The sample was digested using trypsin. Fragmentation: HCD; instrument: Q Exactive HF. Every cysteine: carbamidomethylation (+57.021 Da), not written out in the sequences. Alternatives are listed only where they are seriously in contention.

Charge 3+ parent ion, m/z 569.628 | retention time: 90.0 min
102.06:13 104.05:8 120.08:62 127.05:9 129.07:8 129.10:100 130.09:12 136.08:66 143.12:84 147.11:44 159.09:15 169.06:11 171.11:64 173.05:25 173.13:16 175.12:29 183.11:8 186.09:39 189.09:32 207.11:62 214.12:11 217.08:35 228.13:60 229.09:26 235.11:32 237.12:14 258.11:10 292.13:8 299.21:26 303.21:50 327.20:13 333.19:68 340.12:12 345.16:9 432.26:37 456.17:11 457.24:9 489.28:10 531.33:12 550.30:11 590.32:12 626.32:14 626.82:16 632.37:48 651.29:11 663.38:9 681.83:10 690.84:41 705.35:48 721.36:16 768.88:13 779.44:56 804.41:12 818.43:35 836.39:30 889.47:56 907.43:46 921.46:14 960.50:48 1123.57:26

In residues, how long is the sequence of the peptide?
A total of 17 residues.

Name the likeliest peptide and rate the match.
1. VAGVEGAYAALSEADKR (99%)

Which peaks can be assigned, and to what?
[(175.12, "y1"), (303.21, "y2"), (489.28, "y4"), (705.35, "y6"), (818.43, "y7"), (889.47, "y8"), (960.50, "y9"), (1123.57, "y10"), (626.32, "y12^2"), (690.84, "y13^2"), (768.88, "y15^2"), (804.41, "y16^2"), (171.11, "b2"), (228.13, "b3"), (327.20, "b4"), (681.83, "y13-H2O^2"), (143.12, "a2"), (299.21, "a4"), (258.11, "int(EGA)"), (292.13, "int(GAY)"), (102.06, "Imm-E"), (136.08, "Imm-Y"), (626.82, "y12^2 13C")]

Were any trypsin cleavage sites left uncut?
Cleavage was missed after K16, for a total of 1.

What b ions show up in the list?
b2, b3 and b4.

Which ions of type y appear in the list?
y1, y2, y4, y6, y7, y8, y9, y10, y12, y13, y15 and y16.

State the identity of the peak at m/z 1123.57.
The peak at m/z 1123.57 is assigned to y10, which represents the last 10 residues (YAALSEADKR), charge 1+.